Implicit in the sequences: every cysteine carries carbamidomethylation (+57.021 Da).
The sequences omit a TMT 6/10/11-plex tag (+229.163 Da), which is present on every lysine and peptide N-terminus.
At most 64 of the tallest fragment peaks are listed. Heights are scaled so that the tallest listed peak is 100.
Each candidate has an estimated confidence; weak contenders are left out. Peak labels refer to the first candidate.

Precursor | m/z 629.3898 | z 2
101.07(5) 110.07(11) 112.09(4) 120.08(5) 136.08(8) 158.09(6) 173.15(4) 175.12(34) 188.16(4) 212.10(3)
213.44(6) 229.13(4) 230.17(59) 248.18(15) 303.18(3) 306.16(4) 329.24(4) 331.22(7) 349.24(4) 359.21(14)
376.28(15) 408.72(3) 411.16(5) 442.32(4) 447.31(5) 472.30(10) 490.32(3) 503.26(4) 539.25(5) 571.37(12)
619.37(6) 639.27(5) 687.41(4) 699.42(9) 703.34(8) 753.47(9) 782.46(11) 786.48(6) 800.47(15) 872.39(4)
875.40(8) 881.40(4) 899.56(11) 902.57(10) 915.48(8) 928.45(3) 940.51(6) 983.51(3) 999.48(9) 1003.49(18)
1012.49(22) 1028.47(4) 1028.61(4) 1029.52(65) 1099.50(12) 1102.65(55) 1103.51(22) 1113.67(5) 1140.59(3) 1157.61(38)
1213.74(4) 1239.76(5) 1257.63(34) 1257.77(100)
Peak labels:
101.07  immonium Q
112.09  immonium R-NH3
158.09  y1-NH3
175.12  y1
229.13  y2-NH3
230.17  cleaved tag
331.22  a1
359.21  b1
472.30  b2
571.37  b3
687.41  y6
699.42  b4
782.46  b5-H2O
786.48  y7
800.47  b5
899.56  y8
1257.77  prec
Candidate sequences:
1. ELVQTVLAR - 99%
Theoretical neutral mass: 1256.7655 Da | Precursor mass error: -0.4 ppm | Backbone bonds with an ion: 6 of 8 | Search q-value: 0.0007 | Protein match: AP-1 complex subunit sigma-2 (AP1S2, P56377) | Residues whose order the peaks leave open: V6-A8

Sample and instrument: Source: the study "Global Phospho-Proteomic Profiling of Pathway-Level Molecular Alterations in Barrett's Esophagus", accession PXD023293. The sample was obtained from Homo sapiens. Sample details: material: esophageal biopsy; multiplexed: Barrett's esophagus, paired adjacent normal and non-Barrett's control biopsies. Digestion protease: trypsin. Instrument for these spectra: Q Exactive HF-X. The software merged each recognised isotope cluster into one peak at charge 1.